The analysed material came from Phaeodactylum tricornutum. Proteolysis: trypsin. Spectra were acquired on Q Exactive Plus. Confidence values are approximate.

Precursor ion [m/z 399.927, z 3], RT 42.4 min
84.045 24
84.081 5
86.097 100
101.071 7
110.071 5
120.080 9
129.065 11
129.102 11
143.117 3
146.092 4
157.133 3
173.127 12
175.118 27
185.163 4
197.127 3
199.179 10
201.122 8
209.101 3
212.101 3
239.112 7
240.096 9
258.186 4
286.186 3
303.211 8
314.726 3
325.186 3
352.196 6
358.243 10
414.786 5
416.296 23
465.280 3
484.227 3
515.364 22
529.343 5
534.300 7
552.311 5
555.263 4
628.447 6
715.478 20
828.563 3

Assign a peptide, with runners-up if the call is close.
QQIISLVLKR
Estimated confidence: 99%

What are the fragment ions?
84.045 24 Imm-Q-NH3
84.081 5 Imm-K-NH3
86.097 100 Imm-L/I
101.071 7 a1
110.071 5 n/a
120.080 9 n/a
129.065 11 n/a
129.102 11 n/a
143.117 3 n/a
146.092 4 n/a
157.133 3 n/a
173.127 12 int(IS-CO)
175.118 27 y1
185.163 4 n/a
197.127 3 n/a
199.179 10 n/a
201.122 8 int(IS)
209.101 3 n/a
212.101 3 n/a
239.112 7 b2-H2O
240.096 9 b2-NH3
258.186 4 y4^2
286.186 3 y2-NH3
303.211 8 y2
314.726 3 y5^2
325.186 3 n/a
352.196 6 b3-H2O
358.243 10 y6^2
414.786 5 y7^2
416.296 23 y3
465.280 3 b4-H2O
484.227 3 n/a
515.364 22 y4
529.343 5 n/a
534.300 7 n/a
552.311 5 b5-H2O
555.263 4 n/a
628.447 6 y5
715.478 20 y6
828.563 3 y7

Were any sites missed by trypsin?
Missed sites: 1, after K9.

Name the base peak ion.
m/z 86.097 is assigned as Imm-L/I, that is, the immonium ion of leucine or isoleucine.